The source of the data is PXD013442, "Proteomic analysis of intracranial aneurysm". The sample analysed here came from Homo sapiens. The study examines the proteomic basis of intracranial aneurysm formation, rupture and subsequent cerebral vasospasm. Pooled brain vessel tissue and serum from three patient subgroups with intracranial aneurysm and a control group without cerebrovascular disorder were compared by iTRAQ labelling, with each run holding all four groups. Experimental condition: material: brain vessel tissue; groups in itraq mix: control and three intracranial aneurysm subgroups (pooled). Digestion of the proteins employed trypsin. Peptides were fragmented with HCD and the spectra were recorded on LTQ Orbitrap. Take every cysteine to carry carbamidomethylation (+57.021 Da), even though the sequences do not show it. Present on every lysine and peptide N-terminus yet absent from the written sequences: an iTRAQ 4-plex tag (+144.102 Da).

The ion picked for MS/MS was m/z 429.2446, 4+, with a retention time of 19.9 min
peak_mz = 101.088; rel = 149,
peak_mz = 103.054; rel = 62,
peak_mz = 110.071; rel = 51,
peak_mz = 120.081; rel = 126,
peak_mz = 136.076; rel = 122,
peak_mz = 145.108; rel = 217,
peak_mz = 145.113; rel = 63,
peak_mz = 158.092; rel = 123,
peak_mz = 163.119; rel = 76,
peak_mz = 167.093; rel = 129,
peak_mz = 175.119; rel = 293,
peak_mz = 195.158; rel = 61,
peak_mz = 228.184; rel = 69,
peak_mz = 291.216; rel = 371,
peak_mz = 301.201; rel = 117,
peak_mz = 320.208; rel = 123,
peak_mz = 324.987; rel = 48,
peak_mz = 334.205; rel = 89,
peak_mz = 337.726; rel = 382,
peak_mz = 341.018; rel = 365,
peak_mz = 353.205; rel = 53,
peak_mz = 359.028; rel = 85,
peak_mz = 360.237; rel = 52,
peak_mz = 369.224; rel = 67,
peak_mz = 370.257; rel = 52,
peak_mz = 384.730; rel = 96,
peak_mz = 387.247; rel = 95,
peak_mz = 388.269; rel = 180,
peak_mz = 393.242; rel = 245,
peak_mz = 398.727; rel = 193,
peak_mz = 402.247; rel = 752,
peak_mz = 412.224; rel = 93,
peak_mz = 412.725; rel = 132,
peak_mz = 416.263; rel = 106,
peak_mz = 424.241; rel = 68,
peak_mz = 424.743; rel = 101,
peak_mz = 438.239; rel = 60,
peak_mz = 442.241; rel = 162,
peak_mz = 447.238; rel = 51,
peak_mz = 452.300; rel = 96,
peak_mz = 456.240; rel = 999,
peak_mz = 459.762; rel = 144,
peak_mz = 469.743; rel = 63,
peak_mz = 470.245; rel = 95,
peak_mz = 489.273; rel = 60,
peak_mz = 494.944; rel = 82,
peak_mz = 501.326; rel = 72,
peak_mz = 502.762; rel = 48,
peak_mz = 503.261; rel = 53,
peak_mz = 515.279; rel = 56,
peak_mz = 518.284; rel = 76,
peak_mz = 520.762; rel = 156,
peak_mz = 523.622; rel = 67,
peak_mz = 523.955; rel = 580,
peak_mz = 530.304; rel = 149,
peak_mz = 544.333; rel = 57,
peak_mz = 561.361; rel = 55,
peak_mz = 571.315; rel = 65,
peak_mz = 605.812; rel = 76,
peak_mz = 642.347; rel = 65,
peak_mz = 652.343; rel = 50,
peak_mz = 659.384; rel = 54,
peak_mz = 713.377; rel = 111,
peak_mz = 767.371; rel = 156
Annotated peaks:
mz,ion
136.076,Imm-Y
145.108,intact tag
158.092,y1-NH3
175.119,y1
334.205,b3++
337.726,y4++
387.247,internal NK
393.242,y5-H2O++
398.727,b4++
402.247,y5++
424.743,precursor-H2O++++
447.238,b5-H2O++
456.240,b5++
459.762,y6++
494.944,y9+++
515.279,y7-H2O++
520.762,b6++
544.333,y3-NH3
561.361,y3
605.812,y8++
Interpretation: SKYEDEINKR, 99%
Formula: C66[13C]9H124N19[15N]3O23; Theoretical neutral mass: 1712.9423 Da; Precursor mass error: +4.1 ppm; Bond coverage: 8 of 9; Source protein: Keratin, type II cytoskeletal 1b (KRT77, Q7Z794); Protein positions: 252-261; Precursor neutral mass: 1712.949 Da; Order not shown by the fragments: N8-K9